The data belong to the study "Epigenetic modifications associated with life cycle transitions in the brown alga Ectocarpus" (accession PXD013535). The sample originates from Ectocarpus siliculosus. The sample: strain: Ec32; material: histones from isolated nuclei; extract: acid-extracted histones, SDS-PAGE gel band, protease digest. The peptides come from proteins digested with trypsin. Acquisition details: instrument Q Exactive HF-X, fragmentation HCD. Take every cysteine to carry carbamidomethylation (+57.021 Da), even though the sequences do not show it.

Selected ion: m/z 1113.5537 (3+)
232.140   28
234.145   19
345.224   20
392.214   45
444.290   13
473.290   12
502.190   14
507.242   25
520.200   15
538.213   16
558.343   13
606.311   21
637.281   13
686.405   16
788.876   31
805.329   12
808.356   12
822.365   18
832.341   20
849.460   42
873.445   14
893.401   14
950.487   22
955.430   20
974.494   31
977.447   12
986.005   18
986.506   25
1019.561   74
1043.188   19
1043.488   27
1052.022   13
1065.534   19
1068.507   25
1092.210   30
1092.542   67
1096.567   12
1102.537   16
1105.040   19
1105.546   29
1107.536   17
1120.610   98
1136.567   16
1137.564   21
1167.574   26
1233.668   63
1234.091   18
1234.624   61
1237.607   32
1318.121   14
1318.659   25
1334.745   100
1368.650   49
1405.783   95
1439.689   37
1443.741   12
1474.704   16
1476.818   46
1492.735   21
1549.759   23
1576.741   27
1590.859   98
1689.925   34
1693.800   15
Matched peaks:
| m/z | ion |
|---|---|
| 234.145 | y2 |
| 392.214 | y4 |
| 507.242 | y5 |
| 606.311 | y6 |
| 788.876 | y15++ |
| 873.445 | b8 |
| 950.487 | b17++ |
| 986.005 | b18++ |
| 986.506 | b18++ isotope |
| 1065.534 | y10 |
| 1105.040 | y21++ |
| 1105.546 | y21++ isotope |
| 1107.536 | prec-H2O+++ |
| 1136.567 | y11 |
| 1137.564 | b21++ |
| 1237.607 | y12 |
| 1318.659 | y25++ |
| 1368.650 | y13 |
| 1439.689 | y14 |
| 1443.741 | b13-H2O |
| 1576.741 | y15 |
Candidates:
1. VINDNFGIKEALM[Oxidation]TTVHAMTATQMVVDGTSK: fairly high, 90%
Mods: oxidation on M13
Monoisotopic mass: 3337.6356 Da
Precursor mass error: +1.1 ppm
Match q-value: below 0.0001
Protein: Glyceraldehyde-3-phosphate dehydrogenase (GAP, D7FSU9)
Species: Ectocarpus siliculosus